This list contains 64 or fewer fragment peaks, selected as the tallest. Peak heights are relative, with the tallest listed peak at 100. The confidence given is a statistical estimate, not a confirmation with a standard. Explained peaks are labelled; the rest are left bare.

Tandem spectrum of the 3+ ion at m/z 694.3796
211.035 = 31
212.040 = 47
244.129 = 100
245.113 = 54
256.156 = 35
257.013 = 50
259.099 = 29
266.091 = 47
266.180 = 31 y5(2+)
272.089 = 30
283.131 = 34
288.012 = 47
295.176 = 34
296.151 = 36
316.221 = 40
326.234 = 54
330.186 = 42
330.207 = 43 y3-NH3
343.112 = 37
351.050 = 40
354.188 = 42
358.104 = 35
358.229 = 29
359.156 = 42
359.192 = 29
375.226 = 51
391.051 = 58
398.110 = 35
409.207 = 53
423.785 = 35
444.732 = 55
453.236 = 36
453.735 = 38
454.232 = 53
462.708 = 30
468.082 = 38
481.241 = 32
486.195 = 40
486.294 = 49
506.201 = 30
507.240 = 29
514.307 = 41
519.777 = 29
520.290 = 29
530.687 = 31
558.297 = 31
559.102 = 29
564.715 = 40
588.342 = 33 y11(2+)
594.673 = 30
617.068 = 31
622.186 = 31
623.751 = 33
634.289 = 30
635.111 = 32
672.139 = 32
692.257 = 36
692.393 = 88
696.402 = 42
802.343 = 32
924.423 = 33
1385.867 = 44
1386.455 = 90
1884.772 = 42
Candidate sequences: {"TTGFDITVASELMAILALSK": 0.60, "other": 0.40}
Observed mass: 2080.117 Da

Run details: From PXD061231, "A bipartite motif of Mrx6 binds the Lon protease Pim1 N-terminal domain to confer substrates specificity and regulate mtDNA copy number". The material is from Saccharomyces cerevisiae. Sample details: material: mitochondria. Cleaved with trypsin. These spectra were measured on impact II. Fragment m/z values are singly charged equivalents where a charge could be assigned, and as recorded otherwise.